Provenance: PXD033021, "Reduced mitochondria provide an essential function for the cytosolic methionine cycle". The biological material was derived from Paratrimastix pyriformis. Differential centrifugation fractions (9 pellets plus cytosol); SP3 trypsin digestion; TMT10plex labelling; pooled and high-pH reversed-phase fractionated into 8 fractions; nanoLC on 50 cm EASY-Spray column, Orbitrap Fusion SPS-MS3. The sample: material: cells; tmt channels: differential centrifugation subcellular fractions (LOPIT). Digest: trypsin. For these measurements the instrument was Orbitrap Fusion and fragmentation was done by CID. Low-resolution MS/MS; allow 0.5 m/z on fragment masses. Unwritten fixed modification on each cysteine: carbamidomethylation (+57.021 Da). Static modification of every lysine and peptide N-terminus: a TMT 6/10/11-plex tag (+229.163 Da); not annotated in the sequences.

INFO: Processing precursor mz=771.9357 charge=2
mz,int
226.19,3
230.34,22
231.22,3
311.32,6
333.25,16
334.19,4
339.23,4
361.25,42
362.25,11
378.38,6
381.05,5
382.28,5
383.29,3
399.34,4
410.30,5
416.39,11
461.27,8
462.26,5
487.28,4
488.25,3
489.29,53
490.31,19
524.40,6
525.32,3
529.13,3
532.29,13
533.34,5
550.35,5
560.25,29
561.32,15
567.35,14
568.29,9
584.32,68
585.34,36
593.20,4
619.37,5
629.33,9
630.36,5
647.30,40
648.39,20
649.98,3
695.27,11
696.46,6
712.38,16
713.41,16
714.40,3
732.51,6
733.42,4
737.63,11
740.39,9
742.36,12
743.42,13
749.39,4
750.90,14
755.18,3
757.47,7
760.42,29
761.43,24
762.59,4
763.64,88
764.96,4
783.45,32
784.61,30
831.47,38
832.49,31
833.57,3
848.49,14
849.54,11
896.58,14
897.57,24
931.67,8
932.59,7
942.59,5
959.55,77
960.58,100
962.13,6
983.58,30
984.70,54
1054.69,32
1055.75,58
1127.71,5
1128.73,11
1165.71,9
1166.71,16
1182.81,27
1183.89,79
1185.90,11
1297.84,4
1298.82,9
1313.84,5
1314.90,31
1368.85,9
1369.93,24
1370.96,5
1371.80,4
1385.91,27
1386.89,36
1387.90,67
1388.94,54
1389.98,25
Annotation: 333.25 = a1, 361.25 = b1, 362.25 = b1 iso1, 399.34 = y4-NH3, 416.39 = y4, 461.27 = a2, 487.28 = y5, 489.29 = b2, 490.31 = b2 iso1, 532.29 = a3, 560.25 = b3, 567.35 = y6-NH3, 584.32 = y6, 619.37 = a4, 629.33 = b4-H2O, 647.30 = b4, 648.39 = b4 iso1, 712.38 = y7, 732.51 = a5, 742.36 = b5-H2O, 743.42 = b5-NH3, 760.42 = b5, 783.45 = y8, 831.47 = b6, 896.58 = y9, 942.59 = b7-NH3, 959.55 = b7, 983.58 = y10, 1054.69 = y11, 1127.71 = b9, 1165.71 = y12-NH3, 1166.71 = b10-H2O, 1182.81 = y12, 1297.84 = b11, 1368.85 = b12
Peptide matches: {"MQASLAQPAGLAR": "99%"}
Calculated mass: 1541.8551 Da
Intensity explained: 40%
Protein: NAD-dependent epimerase/dehydratase family protein (PAPYR_2414, A0ABQ8USP5)
Stretches of unproven order: G10-L11